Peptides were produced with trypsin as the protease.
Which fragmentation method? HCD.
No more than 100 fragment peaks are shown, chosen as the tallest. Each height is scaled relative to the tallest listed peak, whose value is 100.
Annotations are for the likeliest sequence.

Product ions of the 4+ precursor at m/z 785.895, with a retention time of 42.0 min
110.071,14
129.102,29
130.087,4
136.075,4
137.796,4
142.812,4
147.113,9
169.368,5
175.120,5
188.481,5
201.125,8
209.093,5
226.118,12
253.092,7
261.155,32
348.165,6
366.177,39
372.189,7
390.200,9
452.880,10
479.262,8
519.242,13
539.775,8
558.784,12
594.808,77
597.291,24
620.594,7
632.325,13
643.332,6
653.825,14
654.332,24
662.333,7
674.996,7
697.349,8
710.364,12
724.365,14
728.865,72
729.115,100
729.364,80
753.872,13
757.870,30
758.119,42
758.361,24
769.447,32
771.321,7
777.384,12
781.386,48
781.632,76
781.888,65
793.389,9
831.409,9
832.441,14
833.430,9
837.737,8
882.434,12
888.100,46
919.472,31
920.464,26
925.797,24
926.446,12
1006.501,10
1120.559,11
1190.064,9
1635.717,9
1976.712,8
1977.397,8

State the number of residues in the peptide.
27 residues in total.

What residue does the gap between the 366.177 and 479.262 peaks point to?
Between the peaks lies a gap of 113.085, matching leucine or isoleucine (L/I), for which the residue mass is 113.084.

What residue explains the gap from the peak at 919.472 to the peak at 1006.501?
The separation is 87.029, consistent with serine (S) at residue mass 87.032.

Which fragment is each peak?
110.07 = imm(H), 129.10 = y(1)-H2O, 130.09 = y(1)-NH3, 147.11 = y(1), 201.13 = a(2), 261.16 = y(2), 348.17 = b(3)-H2O, 366.18 = b(3), 372.19 = y(3)-H2O, 390.20 = y(3), 479.26 = b(4), 519.24 = y(4), 539.78 = b(9)++, 597.29 = b(10)++, 632.33 = y(5), 653.83 = b(11)++, 710.36 = b(12)++, 728.87 = y(25)++++, 729.12 = y(25)++++ isotope, 729.36 = y(25)++++ 2nd isotope, 781.39 = p-H2O++++, 781.63 = p-NH3++++, 781.89 = p-NH3++++ isotope, 832.44 = y(7), 888.10 = y(23)+++, 919.47 = y(8), 925.80 = y(24)+++, 1006.50 = y(9), 1120.56 = y(10), 1190.06 = b(21)-NH3++

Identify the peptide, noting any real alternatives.
IDHLTNNRNDLISKEEQNSSSLLEENK
Certainty: 99%